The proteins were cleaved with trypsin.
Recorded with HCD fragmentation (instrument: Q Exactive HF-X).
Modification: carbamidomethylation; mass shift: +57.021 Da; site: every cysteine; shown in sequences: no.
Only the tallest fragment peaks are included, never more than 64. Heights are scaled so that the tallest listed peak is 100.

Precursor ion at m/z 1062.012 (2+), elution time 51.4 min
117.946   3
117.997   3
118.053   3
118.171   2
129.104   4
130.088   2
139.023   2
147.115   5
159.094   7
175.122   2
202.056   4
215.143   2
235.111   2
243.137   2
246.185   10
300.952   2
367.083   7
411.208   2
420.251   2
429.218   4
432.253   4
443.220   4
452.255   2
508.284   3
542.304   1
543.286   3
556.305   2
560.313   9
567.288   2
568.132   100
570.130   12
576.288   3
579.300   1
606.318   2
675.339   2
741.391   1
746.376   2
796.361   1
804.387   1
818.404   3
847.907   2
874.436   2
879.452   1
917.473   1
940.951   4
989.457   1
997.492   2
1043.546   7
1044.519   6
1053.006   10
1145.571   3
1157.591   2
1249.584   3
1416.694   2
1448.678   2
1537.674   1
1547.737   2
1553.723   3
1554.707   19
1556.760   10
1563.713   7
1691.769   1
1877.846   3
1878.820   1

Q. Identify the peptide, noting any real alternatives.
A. EIWFMGVDRDQADQGEVK
How sure: secure

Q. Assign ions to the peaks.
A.
mz,ion
147.115,y1 +K
246.185,y2 +V
432.253,y4 +GE
560.313,y5 +Q
675.339,y6 +D
746.376,y7 +A
874.436,y8 +Q
989.457,y9 +D
1145.571,y10 +R
1416.694,y13 +GVD
1547.737,y14 +M
847.907,y15²⁺ +F
940.951,y16²⁺ +W
997.492,y17²⁺ +I
243.137,b2 +EI
429.218,b3 +W
576.288,b4 +F
1249.584,b10
1448.678,b12 +QA
1563.713,b13 +D
1691.769,b14 +Q
1877.846,b16 +GE
129.104,y1-H2O
130.088,y1-NH3
542.304,y5-H2O
543.286,y5-NH3
411.208,b3-H2O
215.143,a2
1053.006,prec-H2O²⁺
159.094,imm. W

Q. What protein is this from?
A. BMP family ABC transporter substrate-binding protein (nupN, A0A1D2KQK5, Brochothrix thermosphacta), residues 254 to 271.

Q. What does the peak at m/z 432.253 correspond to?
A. The peak at m/z 432.253 comes from y4, that is, the last 4 residues (GEVK), charge 1+.